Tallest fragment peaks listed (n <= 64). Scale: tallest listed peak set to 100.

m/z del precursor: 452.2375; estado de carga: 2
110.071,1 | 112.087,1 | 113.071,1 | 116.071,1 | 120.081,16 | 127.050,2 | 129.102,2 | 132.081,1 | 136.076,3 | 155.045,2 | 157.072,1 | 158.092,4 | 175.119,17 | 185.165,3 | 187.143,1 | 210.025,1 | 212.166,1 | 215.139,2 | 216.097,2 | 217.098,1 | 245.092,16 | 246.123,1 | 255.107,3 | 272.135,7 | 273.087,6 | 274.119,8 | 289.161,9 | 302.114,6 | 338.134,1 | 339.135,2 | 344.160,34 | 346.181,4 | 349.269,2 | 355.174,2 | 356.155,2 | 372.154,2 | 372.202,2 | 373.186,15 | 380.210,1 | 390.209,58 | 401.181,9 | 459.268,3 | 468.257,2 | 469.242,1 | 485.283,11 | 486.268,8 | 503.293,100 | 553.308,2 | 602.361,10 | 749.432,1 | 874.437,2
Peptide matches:
* [Formyl]-C[Carbamidomethyl]IVIQSR (90%)
Molecular formula: C37H66N12O12S
Theoretical neutral mass: 902.4644 Da
Precursor error: -4.4 ppm
Intensity explained: 63%
Cleavages seen: 4 of 6
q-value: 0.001
Source protein: Cilia and flagella associated protein 57 (Cfap57, A0A8I6AFR3)
Residues: 28-34
Precursor neutral mass: 902.460 Da
Order not fixed by the main ion series: C1-I2, Q5-S6
Ion assignments: {"112.087": "imm R-NH3", "158.092": "y1-NH3", "175.119": "y1", "216.097": "int(QS)", "274.119": "a2", "302.114": "b2", "372.202": "y3-H2O", "373.186": "a3", "390.209": "y3", "401.181": "b3", "485.283": "y4-H2O", "486.268": "y4-NH3", "503.293": "y4", "602.361": "y5"}

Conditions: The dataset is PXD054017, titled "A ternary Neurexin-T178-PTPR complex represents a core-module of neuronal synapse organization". Species in the dataset: Mus musculus and Rattus norvegicus. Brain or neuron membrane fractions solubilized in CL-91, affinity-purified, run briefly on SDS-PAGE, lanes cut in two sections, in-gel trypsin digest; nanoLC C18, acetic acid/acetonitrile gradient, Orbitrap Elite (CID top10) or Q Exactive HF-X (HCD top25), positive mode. The proteins were cleaved with trypsin.